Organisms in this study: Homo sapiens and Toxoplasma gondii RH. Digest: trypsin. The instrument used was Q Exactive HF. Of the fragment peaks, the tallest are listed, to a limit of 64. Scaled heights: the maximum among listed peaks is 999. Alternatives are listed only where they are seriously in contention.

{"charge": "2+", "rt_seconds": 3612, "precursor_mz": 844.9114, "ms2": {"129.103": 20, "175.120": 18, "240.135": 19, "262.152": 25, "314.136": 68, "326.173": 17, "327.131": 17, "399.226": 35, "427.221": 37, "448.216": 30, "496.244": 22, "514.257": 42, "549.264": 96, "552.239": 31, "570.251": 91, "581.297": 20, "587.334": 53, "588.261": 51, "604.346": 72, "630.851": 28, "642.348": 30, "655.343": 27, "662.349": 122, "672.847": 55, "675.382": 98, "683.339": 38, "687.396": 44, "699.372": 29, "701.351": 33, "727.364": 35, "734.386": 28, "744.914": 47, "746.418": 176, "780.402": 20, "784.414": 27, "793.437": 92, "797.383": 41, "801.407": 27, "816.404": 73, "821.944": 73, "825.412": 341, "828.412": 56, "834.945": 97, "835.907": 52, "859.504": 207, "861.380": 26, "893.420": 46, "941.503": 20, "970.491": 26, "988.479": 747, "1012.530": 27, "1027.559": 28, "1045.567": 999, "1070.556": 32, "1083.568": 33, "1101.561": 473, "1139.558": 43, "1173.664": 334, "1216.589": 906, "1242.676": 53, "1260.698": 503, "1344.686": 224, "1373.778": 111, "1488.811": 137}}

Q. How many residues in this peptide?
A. The peptide is 14 residues long.

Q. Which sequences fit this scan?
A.
  ESQKDIYYITGESR (very strong, 99%)

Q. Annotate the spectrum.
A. {"175.120": "y1", "262.152": "y2", "448.216": "y4", "549.264": "y5", "662.349": "y6", "825.412": "y7", "988.479": "y8", "1101.561": "y9", "1216.589": "y10", "1344.686": "y11", "672.847": "y11++", "588.261": "b5", "701.351": "b6", "327.131": "b3-H2O", "570.251": "b5-H2O", "683.339": "b6-H2O", "835.907": "precursor-H2O++"}
Probably co-isolated: TPDLSKGELAAGATVTR, charge 2, m/z 843.95; its peaks: b3 314.136, b4 427.221, y6 604.346, b6 642.348, y7 675.382, b7 699.372, y8 746.418, b8 828.412, y9 859.504, b9 941.503, b10 1012.530, y11 1045.567, b11 1083.568, y12 1173.664, y13 1260.698, y14 1373.778, y15 1488.811